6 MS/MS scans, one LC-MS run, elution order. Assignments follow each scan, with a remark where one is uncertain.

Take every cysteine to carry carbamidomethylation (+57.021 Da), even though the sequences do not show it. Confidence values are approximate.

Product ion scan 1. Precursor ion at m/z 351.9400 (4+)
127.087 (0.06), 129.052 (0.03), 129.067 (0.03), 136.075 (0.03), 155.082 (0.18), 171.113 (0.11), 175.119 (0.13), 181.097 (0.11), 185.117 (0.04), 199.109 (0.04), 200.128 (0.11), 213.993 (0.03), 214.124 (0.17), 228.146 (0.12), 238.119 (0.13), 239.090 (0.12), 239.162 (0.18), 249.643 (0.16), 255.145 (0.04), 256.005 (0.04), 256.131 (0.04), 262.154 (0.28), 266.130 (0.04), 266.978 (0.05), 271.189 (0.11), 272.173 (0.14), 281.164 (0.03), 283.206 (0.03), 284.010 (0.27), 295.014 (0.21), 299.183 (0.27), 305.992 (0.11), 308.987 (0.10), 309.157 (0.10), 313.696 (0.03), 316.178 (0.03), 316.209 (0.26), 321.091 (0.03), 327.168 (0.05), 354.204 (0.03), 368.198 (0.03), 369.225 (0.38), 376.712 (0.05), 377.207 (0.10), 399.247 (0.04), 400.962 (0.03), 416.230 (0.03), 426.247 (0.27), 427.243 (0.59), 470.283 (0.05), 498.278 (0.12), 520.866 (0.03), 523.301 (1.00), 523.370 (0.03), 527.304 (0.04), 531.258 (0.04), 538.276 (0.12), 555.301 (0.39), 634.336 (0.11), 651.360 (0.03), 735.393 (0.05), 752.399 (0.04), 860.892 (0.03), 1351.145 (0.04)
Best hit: RAAQAGPTQPGPPR selected as M+1 (0.50); or RAAQAGPTQ[Deamidated]PGPPR (0.40)
Assignments under the best match:
y5: 523.301
b4: 427.243
b6: 555.301
y3: 369.225
y5^2: 262.154
y4: 426.247
b3: 299.183
internal-GP: 155.082
b4^2: 214.124
b5^2: 249.643
y2: 272.173
y1: 175.119
internal-GPT-18: 238.119
b6-17: 538.276
b5: 498.278
b2: 228.146
b7-18: 634.336
a3: 271.189
internal-PT-18: 181.097
internal-PT-28: 171.113
b8^2: 377.207
internal-PTQ-18: 309.157
internal-GP-28: 127.087
internal-PTQ: 327.168
b8-18: 735.393
a5: 470.283
y7^2: 376.712
y7: 752.399
y3^2: 185.117
internal-GPT: 256.131
a4: 399.247
internal-PT: 199.109
y2-17: 255.145
a6: 527.304
internal-AG: 129.067
b8-18^2: 368.198
y8-18^2: 416.230
y6: 651.360

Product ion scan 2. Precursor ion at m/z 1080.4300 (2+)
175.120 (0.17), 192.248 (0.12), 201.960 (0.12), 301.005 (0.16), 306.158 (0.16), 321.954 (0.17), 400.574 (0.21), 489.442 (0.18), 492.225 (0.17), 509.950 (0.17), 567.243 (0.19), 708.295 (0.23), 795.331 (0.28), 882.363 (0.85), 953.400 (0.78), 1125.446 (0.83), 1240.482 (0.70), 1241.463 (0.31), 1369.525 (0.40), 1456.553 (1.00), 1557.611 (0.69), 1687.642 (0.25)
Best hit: EVGSTETSQ[Deamidated]DGDASSSEGEMR (0.99)
Assignments:
y14: 1456.553
y8: 882.363
y11: 1125.446
y9: 953.400
y12: 1240.482
y15: 1557.611
y13: 1369.525
y7: 795.331
y6: 708.295
y4: 492.225
y1: 175.120
y2: 306.158

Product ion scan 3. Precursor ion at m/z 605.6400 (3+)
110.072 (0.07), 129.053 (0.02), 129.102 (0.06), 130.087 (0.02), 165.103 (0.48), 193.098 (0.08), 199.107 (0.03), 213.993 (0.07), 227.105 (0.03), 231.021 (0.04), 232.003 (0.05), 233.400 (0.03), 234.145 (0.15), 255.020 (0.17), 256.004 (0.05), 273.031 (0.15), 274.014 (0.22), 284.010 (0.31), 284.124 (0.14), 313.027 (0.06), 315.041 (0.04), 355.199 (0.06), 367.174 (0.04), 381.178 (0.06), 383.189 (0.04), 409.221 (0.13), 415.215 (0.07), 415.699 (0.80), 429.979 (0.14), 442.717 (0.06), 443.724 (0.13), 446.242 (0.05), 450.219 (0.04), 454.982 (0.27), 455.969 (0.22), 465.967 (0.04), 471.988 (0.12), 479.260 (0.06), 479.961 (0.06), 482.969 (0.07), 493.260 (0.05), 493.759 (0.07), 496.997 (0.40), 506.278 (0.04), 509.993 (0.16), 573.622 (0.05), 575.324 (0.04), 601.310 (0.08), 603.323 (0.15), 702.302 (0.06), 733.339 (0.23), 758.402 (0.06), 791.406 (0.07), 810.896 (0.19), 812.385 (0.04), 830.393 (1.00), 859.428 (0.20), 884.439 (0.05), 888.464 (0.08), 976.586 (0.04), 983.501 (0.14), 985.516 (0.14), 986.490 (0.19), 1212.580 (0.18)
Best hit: PPATVHPEGVPPADSESK (0.99)
Assignments:
y8: 830.393
y8^2: 415.699
y7: 733.339
y17^2: 859.428
y16^2: 810.896
y10: 986.490
y12: 1212.580
y2: 234.145
b6: 603.323
internal-PEG: 284.124
b10: 985.516
internal-ATVH: 409.221
b9^2: 443.724
b8^2: 415.215
immonium H: 110.072
internal-PPAD: 381.178
y1-18: 129.102
b10^2: 493.260
y8-18: 812.385
y4: 450.219
y7^2: 367.174
internal-PATVH: 506.278
internal-PE: 227.105
internal-PE-28: 199.107
y1-17: 130.087

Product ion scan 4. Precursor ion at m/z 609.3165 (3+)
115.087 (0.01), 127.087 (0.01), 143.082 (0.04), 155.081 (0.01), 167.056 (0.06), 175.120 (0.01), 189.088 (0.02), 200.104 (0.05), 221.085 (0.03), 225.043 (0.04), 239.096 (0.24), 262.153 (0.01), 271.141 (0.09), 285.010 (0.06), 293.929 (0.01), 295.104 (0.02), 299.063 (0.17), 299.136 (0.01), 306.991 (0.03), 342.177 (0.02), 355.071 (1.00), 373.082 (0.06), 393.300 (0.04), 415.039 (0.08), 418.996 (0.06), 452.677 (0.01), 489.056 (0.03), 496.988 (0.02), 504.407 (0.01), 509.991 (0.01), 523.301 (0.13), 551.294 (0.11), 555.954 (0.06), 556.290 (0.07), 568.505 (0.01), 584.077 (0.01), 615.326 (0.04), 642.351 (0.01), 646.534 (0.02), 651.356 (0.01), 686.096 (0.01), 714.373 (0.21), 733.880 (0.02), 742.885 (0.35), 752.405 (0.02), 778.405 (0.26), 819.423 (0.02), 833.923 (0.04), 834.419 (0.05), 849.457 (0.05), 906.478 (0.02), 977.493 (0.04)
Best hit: AAQAGPTQPGPPRSTFSR (0.90)
Assignments:
y14^2: 742.885
y15^2: 778.405
y13^2: 714.373
y10^2: 551.294
b3: 271.141
y16-17^2 isotope: 834.419
b2: 143.082
y16-17^2: 833.923
b13^2: 615.326
y14-18^2: 733.880
b4: 342.177
a2: 115.087
y2: 262.153
y1: 175.120

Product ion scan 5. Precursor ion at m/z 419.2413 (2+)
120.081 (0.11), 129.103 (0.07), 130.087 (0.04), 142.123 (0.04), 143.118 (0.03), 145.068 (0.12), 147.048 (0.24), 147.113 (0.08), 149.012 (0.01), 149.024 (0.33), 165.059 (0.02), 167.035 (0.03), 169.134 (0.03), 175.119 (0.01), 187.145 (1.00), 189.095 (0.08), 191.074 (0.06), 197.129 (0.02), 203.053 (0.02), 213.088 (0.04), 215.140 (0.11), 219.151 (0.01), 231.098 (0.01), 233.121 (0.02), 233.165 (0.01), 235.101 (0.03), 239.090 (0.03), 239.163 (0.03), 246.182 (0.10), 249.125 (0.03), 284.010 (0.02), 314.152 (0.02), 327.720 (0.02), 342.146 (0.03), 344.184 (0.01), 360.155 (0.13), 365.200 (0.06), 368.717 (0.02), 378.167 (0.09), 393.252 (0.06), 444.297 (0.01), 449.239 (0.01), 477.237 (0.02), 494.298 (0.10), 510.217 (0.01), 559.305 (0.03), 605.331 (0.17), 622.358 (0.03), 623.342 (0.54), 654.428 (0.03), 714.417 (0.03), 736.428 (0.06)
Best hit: TIQ[Deamidated]TFVK (0.99)
Assignments:
a2: 187.145
y5: 623.342
y5-18: 605.331
internal-Q[Deamidated]TF-18: 360.155
b2: 215.140
immonium F: 120.081
y4: 494.298
y2: 246.182
internal-Q[Deamidated]TF: 378.167
y1: 147.113
y1-18: 129.103
y3: 393.252
y6: 736.428
y1-17: 130.087
internal-Q[Deamidated]T-18: 213.088
internal-TF: 249.125
y6^2: 368.717
b2-18: 197.129
internal-Q[Deamidated]TFV: 477.237
internal-Q[Deamidated]T: 231.098
b3: 344.184

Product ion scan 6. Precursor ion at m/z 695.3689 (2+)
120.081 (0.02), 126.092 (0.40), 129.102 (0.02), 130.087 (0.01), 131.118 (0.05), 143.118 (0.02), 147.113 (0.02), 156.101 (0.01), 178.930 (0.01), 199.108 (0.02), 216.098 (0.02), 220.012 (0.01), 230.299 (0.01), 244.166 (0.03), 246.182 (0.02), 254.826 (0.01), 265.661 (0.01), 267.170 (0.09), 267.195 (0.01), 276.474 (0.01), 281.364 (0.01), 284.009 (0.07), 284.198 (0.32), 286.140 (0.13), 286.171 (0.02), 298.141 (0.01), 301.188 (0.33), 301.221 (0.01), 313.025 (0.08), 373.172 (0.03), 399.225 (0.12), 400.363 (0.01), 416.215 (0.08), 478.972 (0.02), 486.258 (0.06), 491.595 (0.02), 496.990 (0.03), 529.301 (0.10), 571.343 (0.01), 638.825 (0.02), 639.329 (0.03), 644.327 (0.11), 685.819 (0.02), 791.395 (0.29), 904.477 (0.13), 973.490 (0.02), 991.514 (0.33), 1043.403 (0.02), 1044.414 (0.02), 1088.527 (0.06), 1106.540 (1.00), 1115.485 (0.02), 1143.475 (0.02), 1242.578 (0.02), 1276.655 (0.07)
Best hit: LK[Acetyl]DSLFDLDGPK (0.90); or [Acetyl]-LKDSLFDLDGPK (0.10)
Assignments under the best match:
y10: 1106.540
immonium K(ac)-17: 126.092
y3: 301.188
y9: 991.514
b2: 284.198
y7: 791.395
internal-K[Acetyl]D: 286.140
y8: 904.477
b3: 399.225
y6: 644.327
y5: 529.301
b2-17: 267.170
y4: 416.215
y11: 1276.655
y10-18: 1088.527
b4: 486.258
internal-K[Acetyl]DS: 373.172
y2: 244.166
y11^2 isotope: 639.329
y1-18: 129.102
y11^2: 638.825
y1: 147.113
immonium K(ac): 143.118
immonium F: 120.081
y1-17: 130.087

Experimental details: The sample was prepared from Homo sapiens. The sample was digested using trypsin. Spectra were acquired by HCD fragmentation.